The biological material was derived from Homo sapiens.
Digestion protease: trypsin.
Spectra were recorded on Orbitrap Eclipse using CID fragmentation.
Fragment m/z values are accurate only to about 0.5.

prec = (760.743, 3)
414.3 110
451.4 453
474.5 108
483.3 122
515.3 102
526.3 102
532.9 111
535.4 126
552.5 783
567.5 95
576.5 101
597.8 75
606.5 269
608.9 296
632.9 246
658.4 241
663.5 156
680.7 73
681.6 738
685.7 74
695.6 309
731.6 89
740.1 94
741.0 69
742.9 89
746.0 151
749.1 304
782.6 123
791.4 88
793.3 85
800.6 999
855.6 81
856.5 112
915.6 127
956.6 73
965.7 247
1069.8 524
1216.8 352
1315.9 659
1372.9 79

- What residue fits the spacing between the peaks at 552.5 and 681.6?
  The gap comes to 129.1. The residue that fits is glutamate (E), residue mass 129.0.

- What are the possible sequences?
  (+42.01)-GAAAAEADRTLFVGNLETK(+304.21)
Est. probability: 99%
Alternatives: none

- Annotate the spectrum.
  y1 = 451.4, y2 = 552.5, y3 = 681.6, y6 = 965.7, y7²⁺ = 532.9, y8²⁺ = 606.5, y16³⁺ = 680.7, b9 = 855.6, b10 = 956.6, b11 = 1069.8, b12 = 1216.8, b12²⁺ = 608.9, b13 = 1315.9, b13²⁺ = 658.4, b14 = 1372.9, b16²⁺ = 800.6, b18²⁺ = 915.6, y11-H2O²⁺ = 782.6, b11-H2O²⁺ = 526.3, b11²⁺ or y2-NH3 = 535.4, y11²⁺ or b16-H2O²⁺ = 791.4